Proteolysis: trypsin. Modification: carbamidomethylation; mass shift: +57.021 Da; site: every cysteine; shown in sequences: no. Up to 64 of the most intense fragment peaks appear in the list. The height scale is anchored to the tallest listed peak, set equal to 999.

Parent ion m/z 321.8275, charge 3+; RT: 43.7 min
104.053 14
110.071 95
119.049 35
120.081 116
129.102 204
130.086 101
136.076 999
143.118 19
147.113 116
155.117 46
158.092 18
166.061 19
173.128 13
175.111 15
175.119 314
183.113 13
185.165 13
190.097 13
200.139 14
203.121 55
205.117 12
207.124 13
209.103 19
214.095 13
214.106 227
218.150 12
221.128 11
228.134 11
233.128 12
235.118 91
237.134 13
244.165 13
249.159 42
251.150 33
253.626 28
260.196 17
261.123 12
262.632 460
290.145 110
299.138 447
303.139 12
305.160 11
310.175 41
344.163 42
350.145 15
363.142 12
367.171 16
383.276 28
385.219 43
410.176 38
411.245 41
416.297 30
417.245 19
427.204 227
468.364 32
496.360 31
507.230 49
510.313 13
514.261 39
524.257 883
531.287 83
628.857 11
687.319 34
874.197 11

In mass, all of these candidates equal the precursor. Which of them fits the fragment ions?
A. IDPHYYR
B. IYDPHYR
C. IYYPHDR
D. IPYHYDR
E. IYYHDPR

IYYPHDR, option C. Matched b and y ions per candidate: 1 for A, 3 for B, 8 for C, 2 for D and 5 for E.

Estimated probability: 0.99
Interpreted peaks: {"110.071": "Imm-H", "136.076": "Imm-Y", "158.092": "y_1-NH3", "175.119": "y_1", "207.124": "int PH-CO", "214.106": "y_3++", "233.128": "int YP-CO", "235.118": "int PH", "249.159": "a_2", "253.626": "y_4-H2O++", "261.123": "int YP", "262.632": "y_4++", "290.145": "y_2", "344.163": "y_5++", "350.145": "int PHD", "410.176": "y_3-NH3", "427.204": "y_3", "507.230": "y_4-NH3", "524.257": "y_4", "687.319": "y_5"}